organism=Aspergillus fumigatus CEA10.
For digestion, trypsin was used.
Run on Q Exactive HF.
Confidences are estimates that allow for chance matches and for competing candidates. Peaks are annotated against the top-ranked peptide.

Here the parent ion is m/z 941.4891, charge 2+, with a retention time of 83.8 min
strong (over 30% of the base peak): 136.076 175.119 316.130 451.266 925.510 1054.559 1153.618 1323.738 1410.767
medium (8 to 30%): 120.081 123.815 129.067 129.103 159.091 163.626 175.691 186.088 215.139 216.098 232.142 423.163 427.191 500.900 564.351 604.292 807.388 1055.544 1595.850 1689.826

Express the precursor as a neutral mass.
1880.964 Da. Working: subtract the proton mass 1.00728 from the m/z, then multiply by 2.

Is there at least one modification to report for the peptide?
No reportable modification.

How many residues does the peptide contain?
Residues: 17.

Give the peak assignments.
m/z 136.076: Imm-Y
m/z 175.119: y1
m/z 186.088: internal QG
m/z 216.098: internal SQ
m/z 451.266: y3
m/z 564.351: y4
m/z 925.510: y7
m/z 1054.559: y8
m/z 1153.618: y9
m/z 1323.738: y11
m/z 1410.767: y12
m/z 1595.850: y14
m/z 1689.826: b16-H2O

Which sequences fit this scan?
ASQGQSGIVEPTYIYLR
Confidence: very strong, 99%

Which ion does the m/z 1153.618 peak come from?
m/z 1153.618: y9, the last 9 residues (VEPTYIYLR), charge 1+.

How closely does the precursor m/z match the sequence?
The m/z calculates to 941.4889, so the error is +0.2 ppm.

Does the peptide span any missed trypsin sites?
Missed cleavages: none.